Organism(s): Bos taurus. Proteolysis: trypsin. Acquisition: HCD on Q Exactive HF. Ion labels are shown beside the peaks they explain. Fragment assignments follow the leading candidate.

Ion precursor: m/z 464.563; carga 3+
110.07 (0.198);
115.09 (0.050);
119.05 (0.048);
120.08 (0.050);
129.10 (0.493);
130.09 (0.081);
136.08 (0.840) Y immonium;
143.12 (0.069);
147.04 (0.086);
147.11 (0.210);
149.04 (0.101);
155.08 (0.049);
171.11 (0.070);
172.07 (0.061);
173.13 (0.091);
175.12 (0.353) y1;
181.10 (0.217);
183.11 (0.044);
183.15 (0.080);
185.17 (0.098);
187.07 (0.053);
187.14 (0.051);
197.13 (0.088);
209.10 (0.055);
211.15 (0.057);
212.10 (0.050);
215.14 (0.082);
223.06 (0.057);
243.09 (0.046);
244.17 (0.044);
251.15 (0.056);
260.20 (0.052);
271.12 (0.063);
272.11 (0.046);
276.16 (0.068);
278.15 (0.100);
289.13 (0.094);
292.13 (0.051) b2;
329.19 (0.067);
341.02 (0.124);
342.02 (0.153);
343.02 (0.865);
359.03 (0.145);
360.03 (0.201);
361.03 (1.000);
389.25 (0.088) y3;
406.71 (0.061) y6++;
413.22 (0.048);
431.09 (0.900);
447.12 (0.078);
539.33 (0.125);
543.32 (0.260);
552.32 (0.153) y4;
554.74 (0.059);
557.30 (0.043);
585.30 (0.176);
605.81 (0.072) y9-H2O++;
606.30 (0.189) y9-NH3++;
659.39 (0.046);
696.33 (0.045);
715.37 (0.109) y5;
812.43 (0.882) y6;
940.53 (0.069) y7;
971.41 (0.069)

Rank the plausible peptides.
YQC[Carbamidomethyl]KPYYTLR
Confidence: 99%

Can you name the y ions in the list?
y1, y3, y4, y5, y6 and y7.

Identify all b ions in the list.
b2.

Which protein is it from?
Haptoglobin (HP, Q2TBU0), residues 104 to 113.